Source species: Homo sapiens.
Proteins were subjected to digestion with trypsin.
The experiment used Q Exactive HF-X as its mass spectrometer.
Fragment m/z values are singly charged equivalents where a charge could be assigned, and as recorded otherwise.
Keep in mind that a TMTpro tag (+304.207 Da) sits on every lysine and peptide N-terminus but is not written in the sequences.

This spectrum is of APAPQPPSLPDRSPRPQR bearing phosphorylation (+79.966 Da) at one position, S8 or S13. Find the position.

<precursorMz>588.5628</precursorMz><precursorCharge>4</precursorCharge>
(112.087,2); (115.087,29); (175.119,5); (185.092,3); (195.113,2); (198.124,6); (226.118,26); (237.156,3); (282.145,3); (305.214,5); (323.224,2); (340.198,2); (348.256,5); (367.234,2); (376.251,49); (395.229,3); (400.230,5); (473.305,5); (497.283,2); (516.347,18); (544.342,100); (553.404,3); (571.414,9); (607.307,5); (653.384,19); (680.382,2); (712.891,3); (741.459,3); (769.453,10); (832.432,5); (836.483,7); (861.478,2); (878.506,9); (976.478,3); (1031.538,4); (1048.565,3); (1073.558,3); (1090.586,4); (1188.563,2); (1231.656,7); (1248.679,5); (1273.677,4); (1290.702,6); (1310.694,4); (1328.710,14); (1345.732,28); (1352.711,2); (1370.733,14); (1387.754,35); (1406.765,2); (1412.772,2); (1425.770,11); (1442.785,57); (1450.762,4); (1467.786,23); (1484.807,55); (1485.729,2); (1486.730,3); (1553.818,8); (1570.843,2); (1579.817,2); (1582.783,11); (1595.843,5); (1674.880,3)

The answer is S13, corresponding to APAPQPPSLPDRS(+79.97)PRPQR. It is S13, and not S8, that fits y7 at 976.478 and y9 at 1188.563.

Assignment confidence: almost certain
Fragment matches:
immonium R-NH3: 112.087
y1: 175.119
internal-PS: 185.092
internal-PP: 195.113
internal-PQ-CO: 198.124
internal-PQ: 226.118
internal-PPS: 282.145
tag ion: 305.214
a1: 348.256
b1: 376.251
internal-PPSL: 395.229
y3: 400.230
b2: 473.305
a3: 516.347
b3: 544.342
internal-PPSLPD: 607.307
y5: 653.384
a5: 741.459
b5: 769.453
y7-H3PO4: 878.506
y7: 976.478
y9-H3PO4: 1090.586
y9: 1188.563
y11-H3PO4: 1290.702
y12-H3PO4: 1387.754
y13-H3PO4: 1484.807
y12: 1485.729
y12 M+1: 1486.730
y13: 1582.783